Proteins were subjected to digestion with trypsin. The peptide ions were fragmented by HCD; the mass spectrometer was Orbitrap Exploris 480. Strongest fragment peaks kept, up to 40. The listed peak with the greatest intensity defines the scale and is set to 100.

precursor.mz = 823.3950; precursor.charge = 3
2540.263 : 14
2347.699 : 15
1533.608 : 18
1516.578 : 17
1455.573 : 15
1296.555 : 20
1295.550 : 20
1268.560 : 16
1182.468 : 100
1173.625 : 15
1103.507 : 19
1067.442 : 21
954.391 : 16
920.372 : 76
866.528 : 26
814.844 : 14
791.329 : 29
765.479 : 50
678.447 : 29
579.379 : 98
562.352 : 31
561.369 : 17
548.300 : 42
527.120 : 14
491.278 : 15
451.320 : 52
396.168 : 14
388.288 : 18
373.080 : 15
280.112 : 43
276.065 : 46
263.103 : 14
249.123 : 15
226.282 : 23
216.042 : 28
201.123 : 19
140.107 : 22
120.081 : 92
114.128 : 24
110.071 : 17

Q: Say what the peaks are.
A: 451.320 [y1 +K[TMTpro]], 579.379 [y2 +Q], 678.447 [y3 +V], 765.479 [y4 +S], 866.528 [y5 +T], 1173.625 [y7 +C[Carbamidomethyl]F], 491.278 [b2 +[TMTpro]-DA], 548.300 [b3 +G], 791.329 [b4 +Y[Phospho]], 920.372 [b5 +E], 1067.442 [b6 +F], 1182.468 [b7 +D], 1295.550 [b8 +I], 1455.573 [b9 +C[Carbamidomethyl]], 561.369 [y2-H2O], 562.352 [y2-NH3], 249.123 [int. FT], 263.103 [int. FD], 373.080 [int. Y[Phospho]E], 120.081 [imm. F], 216.042 [imm. Y(ph)], 1296.555 [b8 M+1]

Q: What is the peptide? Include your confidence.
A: [TMTpro]-DAGY[Phospho]EFDIC[Carbamidomethyl]FTSVQK[TMTpro]
Posterior probability: 0.99

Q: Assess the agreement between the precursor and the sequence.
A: Compared with the calculated m/z (823.3949), the error amounts to +0.2 ppm.

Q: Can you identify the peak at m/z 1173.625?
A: The ion at m/z 1173.625 is y7, corresponding to the last 7 residues (CFTSVQK), charge 1+.

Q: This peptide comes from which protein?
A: Phosphoglycerate mutase 1 (PGAM1, P18669), residues 47 to 61.

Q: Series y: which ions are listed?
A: y1, y2, y3, y4, y5 and y7.